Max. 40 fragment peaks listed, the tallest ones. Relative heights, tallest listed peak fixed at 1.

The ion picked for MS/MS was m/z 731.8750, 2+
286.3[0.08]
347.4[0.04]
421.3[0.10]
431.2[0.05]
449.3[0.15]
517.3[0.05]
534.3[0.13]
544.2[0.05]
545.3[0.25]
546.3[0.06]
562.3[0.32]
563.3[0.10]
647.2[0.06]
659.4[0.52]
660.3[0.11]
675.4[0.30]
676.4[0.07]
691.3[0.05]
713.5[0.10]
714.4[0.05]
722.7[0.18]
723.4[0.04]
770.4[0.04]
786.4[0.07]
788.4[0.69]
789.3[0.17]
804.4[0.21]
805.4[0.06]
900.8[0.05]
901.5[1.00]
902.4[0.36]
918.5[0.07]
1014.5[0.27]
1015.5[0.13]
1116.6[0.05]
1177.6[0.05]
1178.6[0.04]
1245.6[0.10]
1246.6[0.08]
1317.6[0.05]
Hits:
- LGDYLLENPTEAK [0.99]
Formula: C65H103N15O23 | Bond coverage: 8 of 12
Ions assigned: 347.4 = y3+, 545.3 = y5+, 659.4 = y6+, 788.4 = y7+, 901.5 = y8+, 1014.5 = y9+, 1177.6 = y10+, 286.3 = b3+, 449.3 = b4+, 562.3 = b5+, 675.4 = b6+, 804.4 = b7+, 918.5 = b8+, 1116.6 = b10+, 1245.6 = b11+, 770.4 = y7-H2O+, 544.2 = b5-H2O+, 786.4 = b7-H2O+, 421.3 = a4+, 534.3 = a5+, 722.7 = precursor-H2O++, 546.3 = y5+ isotope, 563.3 = b5+ isotope, 660.3 = y6+ isotope, 676.4 = b6+ isotope, 789.3 = y7+ isotope, 805.4 = b7+ isotope, 902.4 = y8+ isotope, 1178.6 = y10+ isotope, 1246.6 = b11+ isotope

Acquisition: Organisms in this study: Bathymodiolus thermophilus and Bathymodiolus azoricus. The sample: material: gill tissue. Protein digestion was performed with trypsin. Fragment tolerance: 0.5 m/z.